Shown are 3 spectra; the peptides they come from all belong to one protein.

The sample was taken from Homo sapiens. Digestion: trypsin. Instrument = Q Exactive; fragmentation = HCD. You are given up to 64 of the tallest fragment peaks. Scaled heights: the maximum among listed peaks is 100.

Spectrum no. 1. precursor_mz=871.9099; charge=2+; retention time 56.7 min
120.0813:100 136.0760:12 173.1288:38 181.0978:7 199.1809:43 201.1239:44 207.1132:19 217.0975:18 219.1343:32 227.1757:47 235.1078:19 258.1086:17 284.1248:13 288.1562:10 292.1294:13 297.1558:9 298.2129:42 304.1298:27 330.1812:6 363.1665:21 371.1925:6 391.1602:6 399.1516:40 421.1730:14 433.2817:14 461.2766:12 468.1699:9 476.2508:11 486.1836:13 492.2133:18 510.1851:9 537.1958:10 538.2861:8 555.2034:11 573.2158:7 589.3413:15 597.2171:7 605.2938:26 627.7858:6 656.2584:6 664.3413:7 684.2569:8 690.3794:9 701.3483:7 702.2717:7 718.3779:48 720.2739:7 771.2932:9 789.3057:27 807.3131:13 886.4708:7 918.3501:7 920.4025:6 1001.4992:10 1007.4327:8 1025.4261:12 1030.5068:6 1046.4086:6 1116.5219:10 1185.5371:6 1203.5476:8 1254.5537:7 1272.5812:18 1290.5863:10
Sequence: LIAYQEPADDSSFSLS - almost certain
Peak assignments: 120.0813 (immonium F) | 136.0760 (immonium Y) | 199.1809 (a2) | 201.1239 (y2-H2O) | 207.1132 (internal-AY-CO) | 219.1343 (y2) | 227.1757 (b2) | 235.1078 (internal-AY) | 258.1086 (internal-QE) | 284.1248 (internal-PAD) | 288.1562 (y3-H2O) | 292.1294 (internal-YQ) | 298.2129 (b3) | 363.1665 (internal-AYQ) | 399.1516 (internal-PADD) | 421.1730 (internal-YQE) | 433.2817 (a4) | 461.2766 (b4) | 476.2508 (internal-IAYQ) | 486.1836 (internal-PADDS) | 492.2133 (internal-AYQE) | 573.2158 (internal-PADDSS) | 589.3413 (b5) | 690.3794 (a6) | 701.3483 (b6-NH3) | 718.3779 (b6) | 886.4708 (b8) | 1001.4992 (b9) | 1007.4327 (y10-H2O) | 1116.5219 (b10) | 1185.5371 (b11-H2O) | 1203.5476 (b11) | 1272.5812 (b12-H2O) | 1290.5863 (b12)

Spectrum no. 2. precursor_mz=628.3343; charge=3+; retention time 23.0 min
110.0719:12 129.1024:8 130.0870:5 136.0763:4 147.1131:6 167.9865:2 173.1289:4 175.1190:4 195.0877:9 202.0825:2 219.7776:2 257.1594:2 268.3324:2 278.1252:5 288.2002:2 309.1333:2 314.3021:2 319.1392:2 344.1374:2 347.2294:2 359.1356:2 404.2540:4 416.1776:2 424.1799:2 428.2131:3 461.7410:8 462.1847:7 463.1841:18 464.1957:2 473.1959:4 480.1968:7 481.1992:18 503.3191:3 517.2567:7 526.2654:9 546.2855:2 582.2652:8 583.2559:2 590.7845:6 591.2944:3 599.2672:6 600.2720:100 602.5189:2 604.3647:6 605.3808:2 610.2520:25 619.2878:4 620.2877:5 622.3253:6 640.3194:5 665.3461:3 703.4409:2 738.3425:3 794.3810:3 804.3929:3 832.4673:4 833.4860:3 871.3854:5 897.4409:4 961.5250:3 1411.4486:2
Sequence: HLRQ(+0.98)EEKEEVTVGSLK - highly likely
Peak assignments: 110.0719 (immonium H) | 129.1024 (y1-H2O) | 130.0870 (y1-NH3) | 147.1131 (y1) | 347.2294 (y3) | 404.2540 (y4) | 461.7410 (b7++) | 503.3191 (y5) | 517.2567 (b8-H2O++) | 526.2654 (b8++) | 582.2652 (b9-NH3++) | 590.7845 (b9++) | 604.3647 (y6) | 622.3253 (prec-H2O+++) | 640.3194 (b10++) | 665.3461 (b5) | 703.4409 (y7) | 794.3810 (b6) | 832.4673 (y8) | 961.5250 (y9)

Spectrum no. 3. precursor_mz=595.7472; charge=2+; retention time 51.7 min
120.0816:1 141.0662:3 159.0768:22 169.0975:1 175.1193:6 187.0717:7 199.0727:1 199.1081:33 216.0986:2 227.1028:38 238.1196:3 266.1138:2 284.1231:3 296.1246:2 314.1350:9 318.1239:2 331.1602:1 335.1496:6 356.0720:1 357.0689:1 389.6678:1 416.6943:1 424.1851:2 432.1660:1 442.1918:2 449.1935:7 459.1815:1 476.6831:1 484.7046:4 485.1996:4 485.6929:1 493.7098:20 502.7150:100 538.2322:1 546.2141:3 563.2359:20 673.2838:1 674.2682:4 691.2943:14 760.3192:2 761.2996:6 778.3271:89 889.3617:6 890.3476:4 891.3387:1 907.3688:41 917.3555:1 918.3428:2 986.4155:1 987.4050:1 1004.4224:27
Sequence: DAPESQNNC(+57.02)R - almost certain
Peak assignments: 159.0768 (a2) | 169.0975 (internal-AP) | 175.1193 (y1) | 187.0717 (b2) | 199.1081 (internal-PE-CO) | 216.0986 (internal-SQ) | 227.1028 (internal-PE) | 266.1138 (b3-H2O) | 284.1231 (b3) | 296.1246 (internal-PES-H2O) | 314.1350 (internal-PES) | 318.1239 (y2-NH3) | 335.1496 (y2) | 389.6678 (y6++) | 432.1660 (y3-NH3) | 442.1918 (internal-PESQ) | 449.1935 (y3) | 459.1815 (internal-ESQN) | 493.7098 (y8-H2O++) | 502.7150 (y8++) | 538.2322 (y9++) | 546.2141 (y4-NH3) | 563.2359 (y4) | 674.2682 (y5-NH3) | 691.2943 (y5) | 760.3192 (y6-H2O) | 761.2996 (y6-NH3) | 778.3271 (y6) | 889.3617 (y7-H2O) | 890.3476 (y7-NH3) | 907.3688 (y7) | 986.4155 (y8-H2O) | 987.4050 (y8-NH3) | 1004.4224 (y8)

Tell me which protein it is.
Stimulator of interferon genes protein (STING1, Q86WV6).

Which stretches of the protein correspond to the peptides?
DAPESQNNCR (301-310), LIAYQEPADDSSFSLS (311-326), HLRQEEKEEVTVGSLK (332-347).

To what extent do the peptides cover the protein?
Sequence coverage is 11% (42 of 379 residues).